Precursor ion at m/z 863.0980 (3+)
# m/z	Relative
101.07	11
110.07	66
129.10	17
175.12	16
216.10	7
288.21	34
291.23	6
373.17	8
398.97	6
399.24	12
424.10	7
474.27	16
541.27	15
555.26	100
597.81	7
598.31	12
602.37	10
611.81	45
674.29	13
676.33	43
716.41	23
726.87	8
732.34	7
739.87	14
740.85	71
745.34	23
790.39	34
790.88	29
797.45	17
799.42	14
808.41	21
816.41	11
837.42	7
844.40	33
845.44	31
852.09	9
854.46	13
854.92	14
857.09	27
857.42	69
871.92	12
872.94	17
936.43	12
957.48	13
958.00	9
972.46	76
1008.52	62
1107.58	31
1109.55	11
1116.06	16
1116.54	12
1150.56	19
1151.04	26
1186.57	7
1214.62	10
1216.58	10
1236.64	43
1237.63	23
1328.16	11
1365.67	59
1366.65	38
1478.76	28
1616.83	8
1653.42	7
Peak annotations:
y1 +R	175.12
y2 +I	288.21
y4 +GE	474.27
y5 +K	602.37
y6 +N	716.41
y7 +E	845.44
y8 +Y	1008.52
y9 +V	1107.58
y10 +E	1236.64
y11 +E	1365.67
y12 +L	1478.76
y12^2	739.87
y13^2 +H	808.41
y16^2 +AVQ	957.48
b6	674.29
b7 +A	745.34
b7^2	373.17
b8 +V	844.40
b9 +Q	972.46
b10^2 +H	555.26
b11^2 +L	611.81
b12^2 +E	676.33
b13^2 +E	740.85
b14^2 +V	790.39
b15^2 +Y	871.92
b16^2 +E	936.43
b20^2	1150.56
y3-H2O	399.24
y13-H2O^2	799.42
b13-NH3^2	732.34
a8	816.41
parent-H2O^3	857.09
parent-NH3^3	857.42
immonium Q	101.07
immonium H	110.07
Best match: RAGEMEAVQHLEEVYENKGEIR
Chance of being right: 99%
Close rivals: n/a
Molecular formula: C109H175N33O38S
Calculated mass: 2586.2496 Da
Intensity explained: 75%
Backbone bonds with an ion: 15 of 21
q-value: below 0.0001
Protein match: 4-hydroxy-3-methylbut-2-enyl diphosphate reductase (ispH, A0A8S0WGN4)
Species: Acididesulfobacillus acetoxydans
Neutral mass: 2586.272 Da

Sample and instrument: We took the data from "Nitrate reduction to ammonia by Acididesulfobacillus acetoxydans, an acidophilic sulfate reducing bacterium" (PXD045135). Sampled organism(s): Acididesulfobacillus acetoxydans. Recorded for this sample: strain: DSM 29876; material: cells; medium: anoxic basal medium with glycerol and yeast extract; time: mid-exponential phase; treatment: nitrate as electron acceptor (20 mM nitrate). Digestion protease: trypsin. Fragmentation: HCD; instrument: Orbitrap Exploris 480.